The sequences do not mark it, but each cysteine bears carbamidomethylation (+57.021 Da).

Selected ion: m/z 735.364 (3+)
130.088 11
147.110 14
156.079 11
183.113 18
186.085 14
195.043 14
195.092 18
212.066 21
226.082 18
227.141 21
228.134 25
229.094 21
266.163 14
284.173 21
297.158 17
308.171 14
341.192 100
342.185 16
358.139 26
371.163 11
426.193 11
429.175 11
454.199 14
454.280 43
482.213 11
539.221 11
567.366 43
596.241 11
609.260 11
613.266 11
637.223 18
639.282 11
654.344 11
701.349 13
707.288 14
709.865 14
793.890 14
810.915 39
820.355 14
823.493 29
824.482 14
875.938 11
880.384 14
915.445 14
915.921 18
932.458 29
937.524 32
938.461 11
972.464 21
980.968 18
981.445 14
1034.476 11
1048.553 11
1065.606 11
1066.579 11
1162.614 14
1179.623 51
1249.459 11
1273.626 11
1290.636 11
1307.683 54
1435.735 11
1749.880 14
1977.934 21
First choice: [Acetyl]-AINNEGQQQNQNQQLIGHK (confidence 99%)
Elemental formula: C90H146N32O33; Calculated monoisotopic mass: 2203.0730 Da; Bond coverage: 14 of 18; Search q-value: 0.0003; Source protein: Caffeoyl-CoA O-methyltransferase 5-like (LOC101500474, A0A3Q7Y3A7); Residues: 2-20; Protein's organism: Cicer arietinum; Observed mass: 2203.070 Da
Assigned peaks:
y(1)-NH3	130.088
y(1)	147.110
b(2)	227.141
internal IN	228.134
internal NN	229.094
y(2)-H2O	266.163
y(2)	284.173
internal IGH	308.171
y(3)	341.192
internal NNE	358.139
internal NEGQ	429.175
y(4)	454.280
y(5)	567.366
y(11)++	654.344
y(12)-NH3++	709.865
y(14)++	810.915
y(7)	823.493
b(8)-NH3	880.384
y(16)++	932.458
y(8)	937.524
y(17)-NH3++	980.968
y(9)-NH3	1048.553
y(10)-NH3	1162.614
y(10)	1179.623
y(11)-NH3	1290.636
y(11)	1307.683
y(12)	1435.735
y(15)	1749.880
y(17)	1977.934

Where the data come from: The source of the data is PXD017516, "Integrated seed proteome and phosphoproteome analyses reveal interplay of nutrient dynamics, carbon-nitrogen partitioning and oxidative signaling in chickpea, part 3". Sample origin: Cicer arietinum. The sample: material: seed; extract: TiO2 phosphopeptide enrichment. The digesting enzyme was trypsin. The mass spectrometer used for acquisition was TripleTOF 6600.